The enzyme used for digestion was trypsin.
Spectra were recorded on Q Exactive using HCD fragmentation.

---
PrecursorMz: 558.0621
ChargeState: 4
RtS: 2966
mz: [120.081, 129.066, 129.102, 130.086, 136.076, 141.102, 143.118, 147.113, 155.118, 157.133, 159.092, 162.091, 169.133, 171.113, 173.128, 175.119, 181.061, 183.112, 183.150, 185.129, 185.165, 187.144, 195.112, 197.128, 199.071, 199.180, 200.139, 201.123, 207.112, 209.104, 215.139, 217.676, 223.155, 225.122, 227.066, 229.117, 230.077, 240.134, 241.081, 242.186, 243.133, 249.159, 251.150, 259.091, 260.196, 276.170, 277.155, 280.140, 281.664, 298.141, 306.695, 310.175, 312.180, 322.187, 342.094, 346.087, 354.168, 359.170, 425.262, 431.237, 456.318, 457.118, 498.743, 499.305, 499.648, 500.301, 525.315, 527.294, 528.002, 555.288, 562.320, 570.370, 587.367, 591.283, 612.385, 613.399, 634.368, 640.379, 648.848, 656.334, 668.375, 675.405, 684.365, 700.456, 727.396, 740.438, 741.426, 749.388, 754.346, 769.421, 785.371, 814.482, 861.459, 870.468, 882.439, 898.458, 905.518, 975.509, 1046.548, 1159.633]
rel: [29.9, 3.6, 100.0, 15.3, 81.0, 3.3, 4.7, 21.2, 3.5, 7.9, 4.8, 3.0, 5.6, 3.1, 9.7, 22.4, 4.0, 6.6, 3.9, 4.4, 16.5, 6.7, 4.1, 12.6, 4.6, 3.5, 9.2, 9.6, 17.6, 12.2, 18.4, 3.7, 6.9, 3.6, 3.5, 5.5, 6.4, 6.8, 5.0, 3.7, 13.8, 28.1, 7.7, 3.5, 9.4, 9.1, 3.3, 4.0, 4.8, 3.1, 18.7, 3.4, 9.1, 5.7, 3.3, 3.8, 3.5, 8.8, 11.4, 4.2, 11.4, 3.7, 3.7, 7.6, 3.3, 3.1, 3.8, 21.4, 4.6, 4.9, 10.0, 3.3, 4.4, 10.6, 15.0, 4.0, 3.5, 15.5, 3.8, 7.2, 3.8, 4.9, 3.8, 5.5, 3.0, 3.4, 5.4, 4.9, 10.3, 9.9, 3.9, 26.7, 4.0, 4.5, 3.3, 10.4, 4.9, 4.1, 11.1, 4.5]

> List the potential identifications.
LAREGIEELEFKPFNPVIK
Chance of being right: 99%

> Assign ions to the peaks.
120.081 immonium F | 129.102 y1-H2O | 130.086 y1-NH3 | 147.113 y1 | 157.133 a2 | 185.129 b2 | 242.186 y2-H2O | 260.196 y2 | 312.180 b6-NH3^2 | 359.170 internal PFN | 456.318 y4 | 527.294 b5 | 612.385 a6 | 640.379 b6 | 668.375 internal PFNPVI | 741.426 a7 | 769.421 b7 | 814.482 y7 | 870.468 a8 | 898.458 b8

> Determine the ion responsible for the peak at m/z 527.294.
The peak at m/z 527.294 is assigned to b5, which represents the first 5 residues (LAREG), charge 1+.

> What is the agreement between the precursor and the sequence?
m/z calculated: 558.0624. Resulting error: -0.5 ppm.

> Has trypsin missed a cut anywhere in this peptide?
The missed-cleavage count is 1, with no cut after R3.